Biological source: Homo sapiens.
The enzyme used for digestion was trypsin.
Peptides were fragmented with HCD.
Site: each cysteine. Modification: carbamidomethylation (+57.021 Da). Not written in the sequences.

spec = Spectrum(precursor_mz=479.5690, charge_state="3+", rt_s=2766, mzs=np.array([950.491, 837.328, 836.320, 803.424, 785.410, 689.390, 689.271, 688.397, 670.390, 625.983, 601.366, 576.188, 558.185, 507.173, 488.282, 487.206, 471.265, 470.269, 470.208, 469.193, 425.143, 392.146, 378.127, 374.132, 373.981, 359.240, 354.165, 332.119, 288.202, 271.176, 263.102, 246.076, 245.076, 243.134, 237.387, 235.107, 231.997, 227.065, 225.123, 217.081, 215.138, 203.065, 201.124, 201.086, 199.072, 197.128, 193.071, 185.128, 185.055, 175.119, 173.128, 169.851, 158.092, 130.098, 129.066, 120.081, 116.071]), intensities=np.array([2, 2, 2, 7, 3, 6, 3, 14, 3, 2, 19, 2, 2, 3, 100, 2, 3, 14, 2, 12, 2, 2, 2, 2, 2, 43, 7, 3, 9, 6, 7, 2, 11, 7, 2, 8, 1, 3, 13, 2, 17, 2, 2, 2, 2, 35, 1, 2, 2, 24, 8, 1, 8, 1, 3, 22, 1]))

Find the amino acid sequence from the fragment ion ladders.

The precursor ion (m/z 479.5690, charge 3+) has a neutral mass of 1435.685 Da.

y ladder as read from the C-terminus, with water plus a proton (19.018) as the base:
y1 175.119: +156.101 = R
y2 288.202: +113.083 = L/I
y3 359.240: +71.038 = A
y4 488.282: +129.042 = E
y5 601.366: +113.084 = L/I
y6 688.397: +87.031 = S
y7 803.424: +115.027 = D
y8 950.491: +147.067 = F
From the last y ion to the intact peptide (MH+): 486.20 = an unread stretch

b series from the N-terminal end, starting value H+ (1.007):
b2 243.134: +242.127 = tentatively E + L/I, or K + N, order unknown
b4 487.206: +244.072 = tentatively D + E, or M(+15.99) + P, order unknown

These singly charged ions give only part of the sequence: <242.127><244.072>FDSLEALR. Read L as L or I.

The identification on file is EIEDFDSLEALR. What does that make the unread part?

242.127 = EI (calculated 242.127)
244.072 = ED (calculated 244.070)
The peptide's calculated mass is 1435.683 Da.

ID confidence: very strong, 99%
Identified fragments:
| m/z | ion |
|---|---|
| 120.081 | immonium F |
| 158.092 | y_1-NH3 |
| 173.128 | int(SL-CO) |
| 175.119 | y_1 |
| 185.055 | int(DS-H2O) |
| 185.128 | int(AL) |
| 201.086 | int(EA) |
| 201.124 | int(SL) |
| 203.065 | int(DS) |
| 215.138 | a_2 |
| 217.081 | int(ED-CO) |
| 225.123 | b_2-H2O |
| 227.065 | int(ED-H2O) |
| 235.107 | int(DF-CO) |
| 243.134 | b_2 |
| 245.076 | int(ED) |
| 263.102 | int(DF) |
| 271.176 | y_2-NH3 |
| 288.202 | y_2 |
| 354.165 | b_3-H2O |
| 359.240 | y_3 |
| 374.132 | int(EDF-H2O) |
| 378.127 | int(DFD) |
| 392.146 | int(EDF) |
| 469.193 | b_4-H2O |
| 470.269 | y_4-H2O |
| 487.206 | b_4 |
| 488.282 | y_4 |
| 507.173 | int(EDFD) |
| 601.366 | y_5 |
| 670.390 | y_6-H2O |
| 688.397 | y_6 |
| 785.410 | y_7-H2O |
| 803.424 | y_7 |
| 950.491 | y_8 |